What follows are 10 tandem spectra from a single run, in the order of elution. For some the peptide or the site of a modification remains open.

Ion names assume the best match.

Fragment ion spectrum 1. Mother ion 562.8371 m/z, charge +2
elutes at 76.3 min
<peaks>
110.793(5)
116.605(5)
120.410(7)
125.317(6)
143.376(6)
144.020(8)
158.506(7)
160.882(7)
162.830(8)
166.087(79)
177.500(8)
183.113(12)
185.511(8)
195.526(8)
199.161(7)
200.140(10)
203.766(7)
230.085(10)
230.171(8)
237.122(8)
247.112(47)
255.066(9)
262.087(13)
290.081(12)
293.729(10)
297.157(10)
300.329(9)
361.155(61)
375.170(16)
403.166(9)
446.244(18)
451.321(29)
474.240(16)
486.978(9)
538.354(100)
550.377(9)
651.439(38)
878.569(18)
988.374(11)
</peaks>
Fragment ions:
451.32: y1+
538.35: y2+
651.44: y3+
878.57: y5+
247.11: b2+
361.16: b3+
474.24: b4+
183.11: b2-CH4SO+
297.16: b3-CH4SO+
446.24: a4+
262.09: int M[Oxidation]N
375.17: int M[Oxidation]NL
Ranked matches:
1) VM[Oxidation]NLISK[TMTpro] - secure, 99%
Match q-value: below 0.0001

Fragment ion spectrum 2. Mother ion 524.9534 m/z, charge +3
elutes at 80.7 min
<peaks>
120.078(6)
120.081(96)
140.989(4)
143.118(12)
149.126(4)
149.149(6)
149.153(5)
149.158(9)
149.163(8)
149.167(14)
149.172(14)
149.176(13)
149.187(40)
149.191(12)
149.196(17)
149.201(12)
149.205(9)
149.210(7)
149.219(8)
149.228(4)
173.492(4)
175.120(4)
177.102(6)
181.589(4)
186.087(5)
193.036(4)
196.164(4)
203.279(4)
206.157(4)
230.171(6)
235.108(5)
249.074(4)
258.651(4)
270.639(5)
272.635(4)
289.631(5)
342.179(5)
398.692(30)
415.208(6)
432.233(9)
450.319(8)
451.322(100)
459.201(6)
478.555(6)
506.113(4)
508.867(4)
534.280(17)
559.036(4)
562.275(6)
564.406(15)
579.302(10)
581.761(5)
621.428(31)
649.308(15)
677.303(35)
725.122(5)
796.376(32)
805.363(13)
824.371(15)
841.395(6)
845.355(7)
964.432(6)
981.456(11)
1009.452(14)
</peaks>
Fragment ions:
451.32: y1+
564.41: y2+
621.43: y3+
677.30: b7+
824.37: b8+
1009.45: b10+
459.20: b4-NH3+
235.11: a2+
649.31: a7+
796.38: a8+
981.46: a10+
120.08: immonium F
Ranked matches:
1) FDGRGSGFQGLK[TMTpro] - favoured, 80%

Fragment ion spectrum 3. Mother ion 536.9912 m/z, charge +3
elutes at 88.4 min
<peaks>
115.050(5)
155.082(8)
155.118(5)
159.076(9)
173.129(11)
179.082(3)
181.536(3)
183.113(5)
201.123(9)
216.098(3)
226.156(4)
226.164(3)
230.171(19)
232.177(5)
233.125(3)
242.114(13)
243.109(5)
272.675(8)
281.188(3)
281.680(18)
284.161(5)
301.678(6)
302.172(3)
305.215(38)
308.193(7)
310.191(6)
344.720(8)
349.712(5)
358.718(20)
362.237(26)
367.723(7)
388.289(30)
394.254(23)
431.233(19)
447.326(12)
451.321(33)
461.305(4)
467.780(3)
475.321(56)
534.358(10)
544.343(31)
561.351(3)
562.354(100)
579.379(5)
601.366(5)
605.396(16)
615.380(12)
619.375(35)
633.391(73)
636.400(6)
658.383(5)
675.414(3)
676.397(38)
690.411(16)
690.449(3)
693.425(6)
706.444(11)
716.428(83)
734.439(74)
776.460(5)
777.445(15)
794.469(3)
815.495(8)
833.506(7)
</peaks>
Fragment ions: none made
Ranked matches: unidentified

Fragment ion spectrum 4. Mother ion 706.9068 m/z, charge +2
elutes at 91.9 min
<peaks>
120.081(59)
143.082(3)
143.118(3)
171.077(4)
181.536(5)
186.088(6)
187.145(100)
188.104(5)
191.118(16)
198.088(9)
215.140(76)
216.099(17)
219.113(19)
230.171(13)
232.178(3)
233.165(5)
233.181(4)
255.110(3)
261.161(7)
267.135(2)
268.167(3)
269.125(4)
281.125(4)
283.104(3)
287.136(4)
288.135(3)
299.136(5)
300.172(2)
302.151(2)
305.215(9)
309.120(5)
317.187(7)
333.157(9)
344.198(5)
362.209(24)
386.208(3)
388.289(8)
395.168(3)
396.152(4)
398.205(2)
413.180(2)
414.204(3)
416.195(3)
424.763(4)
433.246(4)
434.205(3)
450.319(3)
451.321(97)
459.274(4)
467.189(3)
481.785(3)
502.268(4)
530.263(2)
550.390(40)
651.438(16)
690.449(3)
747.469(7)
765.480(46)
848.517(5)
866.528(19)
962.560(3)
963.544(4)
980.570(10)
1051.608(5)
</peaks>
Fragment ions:
451.32: y1+
550.39: y2+
651.44: y3+
765.48: y5+
866.53: y6+
980.57: y7+
1051.61: y8+
215.14: b2+
362.21: b3+
433.25: b4+
690.45: y4-H2O+
747.47: y5-H2O+
848.52: y6-H2O+
424.76: y6-H2O++
962.56: y7-H2O+
963.54: y7-NH3+
481.79: y7-H2O++
344.20: b3-H2O+
530.26: b5-NH3+
187.15: a2+
186.09: int AN
188.10: int NT-CO
191.12: int FA-CO
198.09: int NT-H2O
216.10: int NT
219.11: int FA
233.17: int LF-CO
261.16: int LF
269.13: int ANT-H2O
287.14: int ANT
333.16: int FAN
434.21: int FANT
120.08: immonium F
305.22: tag ion
Ranked matches:
1) TLFANTGGTVK[TMTpro] - secure, 99%
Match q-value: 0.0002

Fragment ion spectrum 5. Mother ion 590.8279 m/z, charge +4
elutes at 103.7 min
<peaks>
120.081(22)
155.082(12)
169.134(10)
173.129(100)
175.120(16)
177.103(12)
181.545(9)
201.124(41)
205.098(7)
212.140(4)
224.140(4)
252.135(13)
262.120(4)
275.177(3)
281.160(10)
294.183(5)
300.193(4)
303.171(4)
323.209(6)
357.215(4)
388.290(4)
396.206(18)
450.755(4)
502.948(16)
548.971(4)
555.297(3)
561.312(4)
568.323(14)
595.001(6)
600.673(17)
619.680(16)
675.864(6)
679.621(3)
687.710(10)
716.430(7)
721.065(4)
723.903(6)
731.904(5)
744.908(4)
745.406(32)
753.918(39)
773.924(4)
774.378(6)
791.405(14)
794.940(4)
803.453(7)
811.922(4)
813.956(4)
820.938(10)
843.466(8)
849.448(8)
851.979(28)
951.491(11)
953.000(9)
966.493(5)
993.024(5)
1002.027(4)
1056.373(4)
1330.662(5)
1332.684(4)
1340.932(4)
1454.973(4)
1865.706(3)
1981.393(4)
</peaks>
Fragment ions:
175.12: y1+
281.16: y4++
791.41: y6+
396.21: y6++
753.92: y10++
502.95: y10+++
803.45: y11++
851.98: y12++
568.32: y12+++
600.67: y13+++
619.68: y14+++
687.71: y16+++
201.12: b2+
300.19: b3+
357.22: b4+
774.38: y6-NH3+
744.91: y10-H2O++
745.41: y10-NH3++
794.94: y11-NH3++
843.47: y12-NH3++
173.13: a2+
155.08: int GP
177.10: int GF-CO
205.10: int GF
252.14: int GPP
262.12: int GFG
294.18: int PPV
716.43: int PAK[TMTpro]D
120.08: immonium F
Ranked matches:
1) SLVGFGPPVPAK[TMTpro]DTETRER - secure, 99%
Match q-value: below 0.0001

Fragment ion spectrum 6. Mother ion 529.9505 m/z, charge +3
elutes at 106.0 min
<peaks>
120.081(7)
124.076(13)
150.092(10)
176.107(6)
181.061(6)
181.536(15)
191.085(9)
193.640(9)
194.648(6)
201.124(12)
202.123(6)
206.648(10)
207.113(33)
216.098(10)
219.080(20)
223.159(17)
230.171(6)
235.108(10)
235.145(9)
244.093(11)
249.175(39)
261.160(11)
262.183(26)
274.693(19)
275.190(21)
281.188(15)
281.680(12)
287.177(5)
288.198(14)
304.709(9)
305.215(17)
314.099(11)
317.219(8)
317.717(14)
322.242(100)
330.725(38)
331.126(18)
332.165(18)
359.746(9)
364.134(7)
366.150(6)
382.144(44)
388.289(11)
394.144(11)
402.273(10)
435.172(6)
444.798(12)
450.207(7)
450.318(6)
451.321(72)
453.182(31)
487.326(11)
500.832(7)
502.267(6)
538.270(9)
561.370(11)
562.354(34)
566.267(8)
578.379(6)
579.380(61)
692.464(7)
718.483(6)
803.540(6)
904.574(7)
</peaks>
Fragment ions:
451.32: y1+
579.38: y2+
692.46: y3+
235.11: b2+
382.14: b3+
453.18: b4+
566.27: b5+
561.37: y2-H2O+
562.35: y2-NH3+
281.68: y2-NH3++
364.13: b3-H2O+
435.17: b4-H2O+
502.27: b5-CH4SO+
207.11: a2+
538.27: a5+
331.13: int SQD
332.17: int M[Oxidation]AL
366.15: int FM[Oxidation]A
120.08: immonium F
305.22: tag ion
Ranked matches:
1) SFM[Oxidation]ALSQDIQK[TMTpro] - secure, 99%
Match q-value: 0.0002

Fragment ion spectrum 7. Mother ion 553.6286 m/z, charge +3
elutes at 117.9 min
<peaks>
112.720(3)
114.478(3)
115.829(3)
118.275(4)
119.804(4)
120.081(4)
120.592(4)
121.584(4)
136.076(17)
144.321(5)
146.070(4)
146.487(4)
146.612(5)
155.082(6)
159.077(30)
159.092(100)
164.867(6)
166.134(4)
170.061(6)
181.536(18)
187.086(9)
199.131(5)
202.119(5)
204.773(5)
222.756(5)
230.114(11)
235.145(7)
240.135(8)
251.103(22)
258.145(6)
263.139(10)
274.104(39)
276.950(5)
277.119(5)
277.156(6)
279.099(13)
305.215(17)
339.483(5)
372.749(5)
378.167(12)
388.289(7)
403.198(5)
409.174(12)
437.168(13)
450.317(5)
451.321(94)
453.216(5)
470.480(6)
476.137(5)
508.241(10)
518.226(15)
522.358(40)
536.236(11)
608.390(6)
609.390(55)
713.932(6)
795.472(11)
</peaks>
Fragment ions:
451.32: y1+
522.36: y2+
609.39: y3+
795.47: y4+
159.08: b2+
274.10: b3+
437.17: b4+
536.24: b5+
518.23: b5-H2O+
409.17: a4+
508.24: a5+
230.11: int TGA
235.15: int YV-CO
240.14: int VTG-H2O
251.10: int DY-CO
258.15: int VTG
263.14: int YV
279.10: int DY
378.17: int DYV
136.08: immonium Y
159.09: immonium W
305.22: tag ion
Ranked matches:
1) SADYVVTGAWSAK[TMTpro] - secure, 99%
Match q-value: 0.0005

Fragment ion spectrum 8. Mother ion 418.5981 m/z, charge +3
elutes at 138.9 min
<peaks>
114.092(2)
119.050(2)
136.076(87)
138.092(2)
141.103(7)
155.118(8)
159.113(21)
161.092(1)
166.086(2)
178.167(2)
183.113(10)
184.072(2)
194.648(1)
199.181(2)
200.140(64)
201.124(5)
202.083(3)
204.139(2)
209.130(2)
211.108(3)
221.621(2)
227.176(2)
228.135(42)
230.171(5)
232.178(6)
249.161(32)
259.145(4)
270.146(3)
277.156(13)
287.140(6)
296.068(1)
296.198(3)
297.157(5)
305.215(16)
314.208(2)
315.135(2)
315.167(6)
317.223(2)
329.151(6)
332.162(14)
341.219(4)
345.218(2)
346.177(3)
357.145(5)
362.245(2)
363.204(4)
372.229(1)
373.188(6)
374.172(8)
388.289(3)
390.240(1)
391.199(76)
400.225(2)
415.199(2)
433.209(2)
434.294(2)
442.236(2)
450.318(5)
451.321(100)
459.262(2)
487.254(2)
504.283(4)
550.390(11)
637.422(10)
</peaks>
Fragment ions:
451.32: y1+
550.39: y2+
637.42: y3+
228.14: b2+
391.20: b3+
504.28: b4+
434.29: y1-NH3+
211.11: b2-NH3+
373.19: b3-H2O+
374.17: b3-NH3+
487.25: b4-NH3+
200.14: a2+
363.20: a3+
183.11: int IS-H2O
199.18: int II-CO
201.12: int IS
227.18: int II
249.16: int LY-CO
277.16: int LY
296.20: int IIS-H2O
314.21: int IIS
390.24: int LYI
136.08: immonium Y
305.22: tag ion
Ranked matches:
1) NLYIISVK[TMTpro] - secure, 99%
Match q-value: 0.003

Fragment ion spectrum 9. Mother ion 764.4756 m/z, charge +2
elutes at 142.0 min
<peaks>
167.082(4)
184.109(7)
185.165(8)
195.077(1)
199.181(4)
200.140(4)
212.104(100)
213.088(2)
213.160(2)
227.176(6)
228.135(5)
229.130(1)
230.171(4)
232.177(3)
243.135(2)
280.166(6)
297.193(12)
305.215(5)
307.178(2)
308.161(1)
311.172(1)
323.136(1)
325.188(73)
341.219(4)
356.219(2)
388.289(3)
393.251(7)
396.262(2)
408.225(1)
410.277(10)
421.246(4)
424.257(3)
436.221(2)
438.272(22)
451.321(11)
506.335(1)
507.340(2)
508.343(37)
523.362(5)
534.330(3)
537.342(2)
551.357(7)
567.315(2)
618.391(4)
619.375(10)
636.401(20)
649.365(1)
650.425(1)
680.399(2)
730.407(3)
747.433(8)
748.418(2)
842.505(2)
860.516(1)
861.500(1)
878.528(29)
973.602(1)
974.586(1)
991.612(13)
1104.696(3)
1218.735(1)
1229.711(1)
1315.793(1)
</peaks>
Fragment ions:
451.32: y1+
508.34: y2+
636.40: y3+
878.53: y5+
991.61: y6+
1104.70: y7+
1218.74: y8+
1315.79: y9+
213.16: b2+
424.26: b4+
537.34: b5+
650.43: b6+
618.39: y3-H2O+
619.38: y3-NH3+
747.43: y4-H2O+
748.42: y4-NH3+
860.52: y5-H2O+
861.50: y5-NH3+
973.60: y6-H2O+
974.59: y6-NH3+
185.17: a2+
396.26: a4+
311.17: int VPN
325.19: int PNI
341.22: int NIL
356.22: int LLE
438.27: int PNIL
551.36: int PNILL
680.40: int PNILLE
305.22: tag ion
Ranked matches:
1) IVPNILLEQGK[TMTpro] - secure, 99%
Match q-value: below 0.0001

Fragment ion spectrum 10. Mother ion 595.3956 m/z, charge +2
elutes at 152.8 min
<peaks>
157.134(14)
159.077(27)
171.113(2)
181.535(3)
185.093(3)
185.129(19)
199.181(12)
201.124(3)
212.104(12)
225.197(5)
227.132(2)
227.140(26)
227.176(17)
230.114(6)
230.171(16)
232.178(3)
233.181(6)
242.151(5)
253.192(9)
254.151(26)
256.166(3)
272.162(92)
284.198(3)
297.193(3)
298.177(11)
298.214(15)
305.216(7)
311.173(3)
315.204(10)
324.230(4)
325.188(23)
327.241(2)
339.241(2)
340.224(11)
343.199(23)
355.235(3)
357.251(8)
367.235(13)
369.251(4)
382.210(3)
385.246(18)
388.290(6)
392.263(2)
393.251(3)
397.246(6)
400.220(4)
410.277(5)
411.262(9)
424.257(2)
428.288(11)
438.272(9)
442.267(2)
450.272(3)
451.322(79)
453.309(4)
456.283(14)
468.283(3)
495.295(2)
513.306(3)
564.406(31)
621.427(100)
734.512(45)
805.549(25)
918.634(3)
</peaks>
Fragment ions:
451.32: y1+
564.41: y2+
918.63: y5+
159.08: b2+
272.16: b3+
400.22: b4+
513.31: b5+
254.15: b3-H2O+
382.21: b4-H2O+
495.30: b5-H2O+
355.24: int IQI
305.22: tag ion
Ranked matches:
1) TGIQILLK[TMTpro] - secure, 98%
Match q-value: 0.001

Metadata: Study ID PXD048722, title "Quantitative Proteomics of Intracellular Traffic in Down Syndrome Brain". The origin of the sample is Mus musculus. The sample: strain: Ts65Dn x B6C3F1 offspring; material: cerebral cortex synaptic fraction; extract: Triton-insoluble synaptic fraction. Protease used: trypsin. The instrument used was Orbitrap Fusion.